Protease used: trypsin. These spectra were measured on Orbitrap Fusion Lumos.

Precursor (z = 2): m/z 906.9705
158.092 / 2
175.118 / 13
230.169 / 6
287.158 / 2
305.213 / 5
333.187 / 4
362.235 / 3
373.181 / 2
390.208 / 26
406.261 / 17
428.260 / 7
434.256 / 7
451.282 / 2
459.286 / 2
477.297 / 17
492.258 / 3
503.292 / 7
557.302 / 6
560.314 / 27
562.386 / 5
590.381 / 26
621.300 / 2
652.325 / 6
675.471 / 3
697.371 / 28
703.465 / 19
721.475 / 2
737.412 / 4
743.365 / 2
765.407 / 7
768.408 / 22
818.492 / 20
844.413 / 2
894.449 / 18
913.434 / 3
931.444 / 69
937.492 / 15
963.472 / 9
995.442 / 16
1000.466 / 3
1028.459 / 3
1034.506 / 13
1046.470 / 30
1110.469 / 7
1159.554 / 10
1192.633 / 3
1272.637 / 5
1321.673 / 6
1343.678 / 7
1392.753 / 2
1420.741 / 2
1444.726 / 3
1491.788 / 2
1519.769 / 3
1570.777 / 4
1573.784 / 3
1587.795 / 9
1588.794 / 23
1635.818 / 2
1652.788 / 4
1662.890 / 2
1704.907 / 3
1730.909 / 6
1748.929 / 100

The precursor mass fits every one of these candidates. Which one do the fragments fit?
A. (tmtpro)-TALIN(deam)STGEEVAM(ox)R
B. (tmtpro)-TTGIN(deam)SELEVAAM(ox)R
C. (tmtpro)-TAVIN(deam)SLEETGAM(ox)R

A, i.e. (tmtpro)-TALIN(deam)STGEEVAM(ox)R. b and y ions with a match: 14 for A, 4 for B and 5 for C.

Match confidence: very strong, 99%
Ion assignments: 158.092 (y1-17); 175.118 (y1); 305.213 (intact tag); 406.261 (b1); 428.260 (y4-64); 459.286 (b2-18); 477.297 (b2); 492.258 (y4); 557.302 (y5-64); 562.386 (a3); 590.381 (b3); 621.300 (y5); 675.471 (a4); 703.465 (b4); 743.365 (y7-64); 818.492 (b5); 844.413 (y8-64); 931.444 (y9-64); 995.442 (y9); 1046.470 (y10-64); 1110.469 (y10); 1159.554 (y11-64); 1192.633 (b9); 1272.637 (y12-64); 1321.673 (b10); 1343.678 (y13-64); 1392.753 (a11); 1420.741 (b11); 1491.788 (b12)